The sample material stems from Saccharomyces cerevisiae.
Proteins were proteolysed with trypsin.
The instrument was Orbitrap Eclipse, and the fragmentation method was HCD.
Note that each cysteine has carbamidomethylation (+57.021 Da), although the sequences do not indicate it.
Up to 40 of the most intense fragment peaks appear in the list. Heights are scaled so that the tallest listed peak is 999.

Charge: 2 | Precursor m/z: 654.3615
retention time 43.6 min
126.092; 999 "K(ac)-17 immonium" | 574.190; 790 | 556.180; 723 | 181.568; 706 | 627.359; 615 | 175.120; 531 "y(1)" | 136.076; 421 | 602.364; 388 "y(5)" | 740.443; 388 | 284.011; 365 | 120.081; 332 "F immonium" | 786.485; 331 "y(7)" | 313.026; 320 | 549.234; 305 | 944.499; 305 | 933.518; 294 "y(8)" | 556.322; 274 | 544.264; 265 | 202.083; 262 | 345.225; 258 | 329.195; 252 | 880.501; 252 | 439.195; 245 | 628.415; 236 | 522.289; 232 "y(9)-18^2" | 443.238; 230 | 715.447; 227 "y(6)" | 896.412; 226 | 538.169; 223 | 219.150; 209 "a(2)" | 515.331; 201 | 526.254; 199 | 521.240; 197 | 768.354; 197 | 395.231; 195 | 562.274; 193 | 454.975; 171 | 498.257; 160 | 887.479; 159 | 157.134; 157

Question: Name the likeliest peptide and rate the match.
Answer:
1) VFQM[Oxidation]ALAK[Acetyl]SVR (firm, 99%)

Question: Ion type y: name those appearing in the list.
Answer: y1, y5, y6, y7 and y8.

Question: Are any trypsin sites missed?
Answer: There are none.

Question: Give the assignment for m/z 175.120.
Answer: m/z 175.120 represents y(1), namely the last residue (R), charge 1+.

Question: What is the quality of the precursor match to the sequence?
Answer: The calculated m/z is 654.3606, so the error is +1.3 ppm.